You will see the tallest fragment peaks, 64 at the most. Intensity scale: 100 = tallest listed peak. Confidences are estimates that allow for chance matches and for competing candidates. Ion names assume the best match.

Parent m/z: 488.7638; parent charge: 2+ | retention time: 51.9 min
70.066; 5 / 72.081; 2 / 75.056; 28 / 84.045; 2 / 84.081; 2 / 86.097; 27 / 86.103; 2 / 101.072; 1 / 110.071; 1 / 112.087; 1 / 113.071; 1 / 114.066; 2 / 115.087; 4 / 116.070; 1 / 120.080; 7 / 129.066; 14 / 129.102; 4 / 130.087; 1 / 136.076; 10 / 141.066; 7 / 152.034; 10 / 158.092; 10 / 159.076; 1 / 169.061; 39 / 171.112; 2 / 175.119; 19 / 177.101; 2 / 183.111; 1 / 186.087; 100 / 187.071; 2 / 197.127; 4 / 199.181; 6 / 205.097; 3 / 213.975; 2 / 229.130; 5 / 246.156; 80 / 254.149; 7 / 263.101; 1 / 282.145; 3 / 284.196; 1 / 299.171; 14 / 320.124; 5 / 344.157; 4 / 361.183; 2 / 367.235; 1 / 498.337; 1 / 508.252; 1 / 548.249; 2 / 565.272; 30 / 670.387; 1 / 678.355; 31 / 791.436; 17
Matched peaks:
immonium Q-NH3	84.045
immonium L/I	86.097
immonium Q	101.072
immonium R-NH3	112.087
immonium F	120.080
a2	158.092
int. DA-CO	159.076
b2-NH3	169.061
int. LG	171.112
y1	175.119
int. GF-CO	177.101
b2	186.087
int. DA	187.071
int. GF	205.097
y2-NH3	229.130
y2	246.156
int. FD	263.101
b3-NH3	282.145
int. ILG	284.196
b3	299.171
int. GFD	320.124
y3-NH3	344.157
y3	361.183
y4	508.252
y5-NH3	548.249
y5	565.272
y6	678.355
y7	791.436
Best candidate: GQILGFDAR - confident
Modified residues: none
Theoretical neutral mass: 975.5138 Da
Cleavages seen: 7 of 8
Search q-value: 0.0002

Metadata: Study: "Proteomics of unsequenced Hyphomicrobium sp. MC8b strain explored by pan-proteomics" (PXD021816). The specimen is from Hyphomicrobium sp. MC8b. Recorded for this sample: strain: MC8b; material: cells; medium: mineral minimal medium; time: exponential phase; genome: PRJEB40967. The proteins were cleaved with trypsin. Which instrument? Q Exactive HF.